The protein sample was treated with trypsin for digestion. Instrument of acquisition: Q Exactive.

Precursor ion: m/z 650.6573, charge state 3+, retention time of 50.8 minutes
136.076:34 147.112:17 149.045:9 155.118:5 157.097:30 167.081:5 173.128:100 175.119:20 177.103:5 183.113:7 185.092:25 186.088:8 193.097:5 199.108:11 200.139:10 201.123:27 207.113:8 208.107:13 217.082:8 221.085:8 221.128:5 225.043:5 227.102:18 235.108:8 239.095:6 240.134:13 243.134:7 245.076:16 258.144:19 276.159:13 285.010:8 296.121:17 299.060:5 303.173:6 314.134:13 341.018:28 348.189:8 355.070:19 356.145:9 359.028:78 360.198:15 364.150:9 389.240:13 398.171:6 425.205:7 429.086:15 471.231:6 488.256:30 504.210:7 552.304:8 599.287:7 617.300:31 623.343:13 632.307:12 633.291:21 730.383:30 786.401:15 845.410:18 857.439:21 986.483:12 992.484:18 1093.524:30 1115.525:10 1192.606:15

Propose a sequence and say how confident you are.
SLDEGQKVTFDIEQGQR
Reliability: high, 99%

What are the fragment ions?
m/z 173.128: a2
m/z 617.300: y5
m/z 488.256: y4
m/z 730.383: y6
m/z 1093.524: y9
m/z 201.123: b2
m/z 857.439: b8
m/z 175.119: y1
m/z 845.410: y7
m/z 992.484: y8
m/z 360.198: y3
m/z 1192.606: y10
m/z 364.150: internal-TFD
m/z 348.189: internal-VTF
m/z 599.287: y5-H2O
m/z 183.113: b2-H2O
m/z 303.173: y2
m/z 471.231: y4-NH3
Probable co-eluting peptide: SPEEAYAYLEK (2+), giving y1 147.112, b2 185.092, b3 314.134, y3 389.240, y4 552.304, y5 623.343, y6 786.401, y8 986.483, y9 1115.525